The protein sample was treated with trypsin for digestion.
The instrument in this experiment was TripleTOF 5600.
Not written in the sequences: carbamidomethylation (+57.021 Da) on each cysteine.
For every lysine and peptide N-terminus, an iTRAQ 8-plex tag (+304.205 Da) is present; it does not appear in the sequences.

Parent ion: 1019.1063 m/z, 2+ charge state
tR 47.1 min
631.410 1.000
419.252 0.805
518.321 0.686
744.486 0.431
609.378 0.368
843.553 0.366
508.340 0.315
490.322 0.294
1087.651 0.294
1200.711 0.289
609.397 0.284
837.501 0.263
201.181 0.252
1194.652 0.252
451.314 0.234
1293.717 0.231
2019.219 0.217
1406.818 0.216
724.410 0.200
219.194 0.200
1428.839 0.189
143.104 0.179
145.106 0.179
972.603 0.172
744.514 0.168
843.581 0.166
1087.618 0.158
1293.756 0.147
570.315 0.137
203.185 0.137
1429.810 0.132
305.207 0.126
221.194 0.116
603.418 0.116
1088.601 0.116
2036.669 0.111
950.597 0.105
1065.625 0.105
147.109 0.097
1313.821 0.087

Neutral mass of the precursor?
It is 2036.198 Da, since (m/z − 1.00728) × 2 gives that value.

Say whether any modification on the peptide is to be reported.
No modifications to list.

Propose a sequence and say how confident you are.
NVLIVEDIIDTGK, 99%

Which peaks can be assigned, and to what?
451.314: y1; 508.340: y2; 609.378: y3; 724.410: y4; 837.501: y5; 950.597: y6; 1065.625: y7; 1194.652: y8; 1293.717: y9; 1406.818: y10; 419.252: b1; 518.321: b2; 631.410: b3; 744.486: b4; 843.553: b5; 972.603: b6; 1087.618: b7; 1200.711: b8; 1313.821: b9; 1428.839: b10; 490.322: a2; 603.418: a3

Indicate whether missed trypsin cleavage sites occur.
Zero.